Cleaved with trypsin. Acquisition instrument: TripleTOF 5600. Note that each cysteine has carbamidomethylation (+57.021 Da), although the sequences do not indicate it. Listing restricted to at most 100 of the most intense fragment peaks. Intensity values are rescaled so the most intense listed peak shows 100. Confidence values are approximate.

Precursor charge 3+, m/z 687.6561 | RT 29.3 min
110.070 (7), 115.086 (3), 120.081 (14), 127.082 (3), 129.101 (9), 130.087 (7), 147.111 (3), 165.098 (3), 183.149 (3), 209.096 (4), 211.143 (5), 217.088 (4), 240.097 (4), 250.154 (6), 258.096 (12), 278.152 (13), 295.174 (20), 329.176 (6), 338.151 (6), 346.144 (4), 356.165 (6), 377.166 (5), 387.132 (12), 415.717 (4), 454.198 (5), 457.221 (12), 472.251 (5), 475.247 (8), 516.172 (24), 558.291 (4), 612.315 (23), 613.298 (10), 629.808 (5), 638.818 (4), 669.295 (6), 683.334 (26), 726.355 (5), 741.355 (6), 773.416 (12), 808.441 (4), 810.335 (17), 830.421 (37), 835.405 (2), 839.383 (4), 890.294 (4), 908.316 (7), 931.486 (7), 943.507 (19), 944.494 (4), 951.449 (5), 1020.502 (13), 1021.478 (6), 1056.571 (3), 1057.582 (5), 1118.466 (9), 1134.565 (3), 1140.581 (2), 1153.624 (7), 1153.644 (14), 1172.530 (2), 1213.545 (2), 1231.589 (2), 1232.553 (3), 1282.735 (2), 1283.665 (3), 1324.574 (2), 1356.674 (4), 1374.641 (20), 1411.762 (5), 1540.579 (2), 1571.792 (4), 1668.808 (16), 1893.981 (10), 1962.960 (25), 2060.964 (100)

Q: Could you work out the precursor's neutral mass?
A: Neutral mass: 2059.946 Da; formula: (m/z − 1.00728) × 3.

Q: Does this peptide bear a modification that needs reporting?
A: Yes, this peptide has phosphorylation on S1.

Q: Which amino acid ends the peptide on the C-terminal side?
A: Residue: lysine (K).

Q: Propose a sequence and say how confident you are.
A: S[Phospho]PKPCEEPLLFAHEQAK, 0.99

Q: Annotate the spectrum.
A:
  110.070 immonium H
  120.081 immonium F
  129.101 y1-H2O
  130.087 y1-NH3
  147.111 y1
  295.174 b3-H3PO4
  329.176 y3-NH3
  387.132 int(PCE)
  415.717 y7 2+
  454.198 b8-H3PO4 2+
  472.251 y8 2+
  475.247 y4
  612.315 y5
  683.334 y6
  810.335 b7-H3PO4
  830.421 y7
  890.294 b7-H2O
  908.316 b7
  943.507 y8
  1056.571 y9
  1118.466 b9
  1153.644 y10
  1213.545 b10-H2O
  1668.808 y14
  1893.981 y16
  2060.964 p